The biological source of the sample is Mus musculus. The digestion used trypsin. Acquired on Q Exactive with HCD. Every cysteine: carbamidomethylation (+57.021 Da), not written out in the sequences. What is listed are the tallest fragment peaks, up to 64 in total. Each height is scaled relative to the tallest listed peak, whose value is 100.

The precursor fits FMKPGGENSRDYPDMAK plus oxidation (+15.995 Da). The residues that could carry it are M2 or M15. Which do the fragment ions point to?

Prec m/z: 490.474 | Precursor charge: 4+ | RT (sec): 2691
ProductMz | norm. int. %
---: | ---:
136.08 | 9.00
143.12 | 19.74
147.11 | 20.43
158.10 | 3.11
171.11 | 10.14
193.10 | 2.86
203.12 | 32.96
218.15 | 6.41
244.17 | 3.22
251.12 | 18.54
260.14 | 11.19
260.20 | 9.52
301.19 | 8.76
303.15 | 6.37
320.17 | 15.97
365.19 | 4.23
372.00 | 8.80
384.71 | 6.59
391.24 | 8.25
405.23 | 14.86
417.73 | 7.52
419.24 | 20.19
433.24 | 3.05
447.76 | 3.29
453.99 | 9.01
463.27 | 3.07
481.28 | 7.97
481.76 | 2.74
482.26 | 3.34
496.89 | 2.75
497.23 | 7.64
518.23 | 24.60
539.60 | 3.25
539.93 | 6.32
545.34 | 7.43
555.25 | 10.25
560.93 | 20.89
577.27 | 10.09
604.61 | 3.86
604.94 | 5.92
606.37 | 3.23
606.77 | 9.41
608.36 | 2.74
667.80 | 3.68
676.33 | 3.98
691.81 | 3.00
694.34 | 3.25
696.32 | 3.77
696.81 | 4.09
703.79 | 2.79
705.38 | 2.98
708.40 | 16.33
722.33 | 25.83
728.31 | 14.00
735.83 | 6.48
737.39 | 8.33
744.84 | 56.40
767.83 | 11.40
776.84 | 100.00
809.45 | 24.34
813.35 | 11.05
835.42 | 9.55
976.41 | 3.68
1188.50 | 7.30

Evidence: y14+++ at 518.23, y15+++ at 560.93 and y14++ at 776.84. Fits M15. Does not fit M2. The site of modification is M15; the peptide is FMKPGGENSRDYPDM[+15.9949]AK.

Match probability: 0.99
Peak annotations: y1 (147.11); y2 (218.15); y3 (365.19); y5 (577.27); y10++ (606.77); y13++ (728.31); y14++ (776.84); y14+++ (518.23); y15+++ (560.93); y16+++ (604.61); b12++ (691.81); y3-CH4SO (301.19); y6-CH4SO (676.33); y8-H2O++ (497.23); y13-CH4SO++ (696.32); y14-CH4SO++ (744.84); y14-H2O++ (767.83); a2 (251.12); MK internal (260.14); immonium Y (136.08); y16+++ 13C (604.94); y13-CH4SO++ 13C (696.81)